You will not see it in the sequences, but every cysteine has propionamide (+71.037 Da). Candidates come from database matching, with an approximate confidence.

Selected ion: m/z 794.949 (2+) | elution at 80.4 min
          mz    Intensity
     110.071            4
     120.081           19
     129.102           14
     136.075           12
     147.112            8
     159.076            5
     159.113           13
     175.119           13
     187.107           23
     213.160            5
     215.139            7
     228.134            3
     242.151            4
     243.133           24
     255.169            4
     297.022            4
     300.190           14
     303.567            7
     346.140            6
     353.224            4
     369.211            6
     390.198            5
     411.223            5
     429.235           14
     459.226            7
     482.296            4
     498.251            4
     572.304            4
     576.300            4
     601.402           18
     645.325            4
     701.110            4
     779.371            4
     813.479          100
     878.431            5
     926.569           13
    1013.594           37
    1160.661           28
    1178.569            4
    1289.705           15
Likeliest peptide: SVIEFSIPDSLLIR
Probability correct: 0.99
PTMs: none | Molecular formula: C73H121N17O22 | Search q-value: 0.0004 | Protein: Adenylate kinase 2, mitochondrial (AK2, P08166) | Neutral mass: 1587.883 Da | Cleavage: one end was not made by the enzyme | Order not fixed by the main ion series: S1-V2, P8-D9, S10-I13
Interpreted peaks:
175.119 y1
601.402 y5
813.479 y7
926.569 y8
1013.594 y9
1160.661 y10
1289.705 y11
187.107 b2
300.190 b3
429.235 b4
576.300 b5
411.223 b4-H2O
645.325 b6-H2O
159.113 a2
213.160 internal-VI
215.139 internal-IE-CO
243.133 internal-IE
390.198 internal-IEF
120.081 Imm-F

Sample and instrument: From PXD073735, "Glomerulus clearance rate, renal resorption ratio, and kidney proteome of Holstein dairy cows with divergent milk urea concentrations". Species: Bos taurus. Sample details: strain: German Holstein; material: kidney cortex and medulla; medium: total mixed ration, 15% crude protein. The protease used was trypsin. Which instrument? Q Exactive HF.